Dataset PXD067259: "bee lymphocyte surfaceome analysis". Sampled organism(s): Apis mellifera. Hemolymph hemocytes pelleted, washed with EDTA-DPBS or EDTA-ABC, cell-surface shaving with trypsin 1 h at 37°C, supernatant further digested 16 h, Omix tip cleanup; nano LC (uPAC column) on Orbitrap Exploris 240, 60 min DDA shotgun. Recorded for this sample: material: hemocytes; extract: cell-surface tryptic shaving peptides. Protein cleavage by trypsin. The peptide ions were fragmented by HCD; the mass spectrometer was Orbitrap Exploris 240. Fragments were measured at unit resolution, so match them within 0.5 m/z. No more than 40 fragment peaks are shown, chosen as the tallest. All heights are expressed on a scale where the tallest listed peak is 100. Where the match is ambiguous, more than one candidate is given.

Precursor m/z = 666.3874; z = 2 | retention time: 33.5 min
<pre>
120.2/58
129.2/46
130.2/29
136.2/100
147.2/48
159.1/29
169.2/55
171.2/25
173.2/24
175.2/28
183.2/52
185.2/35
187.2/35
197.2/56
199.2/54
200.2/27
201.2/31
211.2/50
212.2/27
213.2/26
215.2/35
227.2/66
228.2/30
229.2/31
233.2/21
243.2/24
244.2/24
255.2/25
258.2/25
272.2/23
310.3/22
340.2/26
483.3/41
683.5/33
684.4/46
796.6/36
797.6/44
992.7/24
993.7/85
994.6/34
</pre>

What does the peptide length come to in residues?
12 residues.

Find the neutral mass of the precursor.
1330.760 Da, calculated as (m/z − 1.00728) × 2.

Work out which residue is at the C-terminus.
Arginine, i.e. R.

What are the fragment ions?
- y1, 175.2
- y2, 272.2
- y4, 483.3
- y6, 683.5
- y7, 796.6
- y9, 992.7
- b2, 211.2
- b3, 340.2
- y2-NH3, 255.2
- a2, 183.2

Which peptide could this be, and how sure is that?
IPEPVITVPNPR
P(correct): 99%
Could also be: nothing close

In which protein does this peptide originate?
Protein PELPK1 (LOC725575, A0A7M7GEG7), residues 331 to 342.

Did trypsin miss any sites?
The peptide contains none.